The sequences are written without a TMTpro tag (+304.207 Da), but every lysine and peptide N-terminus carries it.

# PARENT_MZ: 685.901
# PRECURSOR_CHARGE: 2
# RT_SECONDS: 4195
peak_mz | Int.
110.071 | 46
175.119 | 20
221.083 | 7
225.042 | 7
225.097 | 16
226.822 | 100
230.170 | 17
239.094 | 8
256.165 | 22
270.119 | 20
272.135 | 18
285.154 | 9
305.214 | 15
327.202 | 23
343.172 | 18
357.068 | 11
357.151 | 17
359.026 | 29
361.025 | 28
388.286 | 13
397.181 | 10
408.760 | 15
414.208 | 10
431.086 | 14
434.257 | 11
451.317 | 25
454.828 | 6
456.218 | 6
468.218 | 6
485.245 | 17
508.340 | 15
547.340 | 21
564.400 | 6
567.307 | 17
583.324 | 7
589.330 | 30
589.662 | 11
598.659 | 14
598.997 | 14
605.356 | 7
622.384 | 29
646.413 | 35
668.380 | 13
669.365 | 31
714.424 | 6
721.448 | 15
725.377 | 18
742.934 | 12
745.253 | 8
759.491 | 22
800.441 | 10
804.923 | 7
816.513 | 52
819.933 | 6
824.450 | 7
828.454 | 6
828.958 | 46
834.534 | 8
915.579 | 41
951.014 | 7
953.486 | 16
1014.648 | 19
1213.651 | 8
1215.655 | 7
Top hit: ELVLGVVSHN (99%)
Modified residues: only the fixed ones
Formula: C55[13C]7H104N14[15N]2O18
Share of listed intensity explained: 29%
Bonds covered: 8 of 9
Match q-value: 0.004
Ion assignments: 110.071 [H immonium], 256.165 [int(GVV)], 270.119 [y2], 305.214 [whole tag], 357.151 [y3], 434.257 [b1], 456.218 [y4], 547.340 [b2], 646.413 [b3], 759.491 [b4], 816.513 [b5], 915.579 [b6], 1014.648 [b7]

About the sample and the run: Proteins were proteolysed with trypsin. These spectra were measured on Orbitrap Fusion Lumos.